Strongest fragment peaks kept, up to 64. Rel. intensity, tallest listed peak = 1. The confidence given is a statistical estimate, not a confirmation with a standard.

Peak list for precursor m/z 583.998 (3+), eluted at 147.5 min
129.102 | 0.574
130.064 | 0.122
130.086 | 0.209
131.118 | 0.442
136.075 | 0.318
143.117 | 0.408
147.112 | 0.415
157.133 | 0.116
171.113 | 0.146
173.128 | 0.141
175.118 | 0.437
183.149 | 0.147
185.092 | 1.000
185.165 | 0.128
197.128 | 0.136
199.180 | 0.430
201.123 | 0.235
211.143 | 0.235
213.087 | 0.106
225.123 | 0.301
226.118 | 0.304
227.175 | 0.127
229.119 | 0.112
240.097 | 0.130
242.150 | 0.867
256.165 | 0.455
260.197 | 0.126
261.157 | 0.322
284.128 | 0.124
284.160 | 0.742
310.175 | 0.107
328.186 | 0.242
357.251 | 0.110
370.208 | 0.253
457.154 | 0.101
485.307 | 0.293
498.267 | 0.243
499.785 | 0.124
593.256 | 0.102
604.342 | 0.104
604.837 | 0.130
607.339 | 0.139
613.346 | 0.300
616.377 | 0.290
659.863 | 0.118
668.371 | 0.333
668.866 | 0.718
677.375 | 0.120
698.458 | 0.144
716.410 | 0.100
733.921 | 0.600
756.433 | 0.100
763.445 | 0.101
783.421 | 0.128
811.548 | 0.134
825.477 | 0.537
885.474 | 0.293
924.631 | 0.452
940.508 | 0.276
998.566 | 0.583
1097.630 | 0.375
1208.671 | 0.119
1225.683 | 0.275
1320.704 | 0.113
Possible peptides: {"[+42.0106]-AAVLQQVLERPELNK": "99%"}
Formula: C77H132N22O24
Calculated mass: 1748.9785 Da
Intensity explained: 55%
Bond coverage: 10 of 14
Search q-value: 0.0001
Protein: Nucleoprotein TPR (Tpr, F6ZDS4)
Fragment annotation:
b(2)	185.092
internal LQ	242.150
b(3)	284.160
y(11)-NH3²⁺	668.866
y(12)²⁺	733.921
y(8)	998.566
y(1)-H2O	129.102
a(3)	256.165
y(1)	147.112
internal AV-CO	143.117
y(9)	1097.630
y(11)-H2O²⁺	668.371
y(2)	261.157
y(10)²⁺	613.346
y(7)	885.474
y(10)	1225.683
y(6)-NH3²⁺	370.208
y(1)-NH3	130.086
internal AV	171.113
y(10)-NH3²⁺	604.837
y(8)²⁺	499.785
y(11)²⁺	677.375
y(10)-NH3	1208.671
y(10)-H2O²⁺	604.342
y(6)	756.433

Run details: The biological source of the sample is Mus musculus. The sample: material: whole brain; genotype: wild type (Grb2 fl/fl control). The peptides result from digestion with trypsin. MS instrument: Q Exactive Plus | fragmentation: HCD.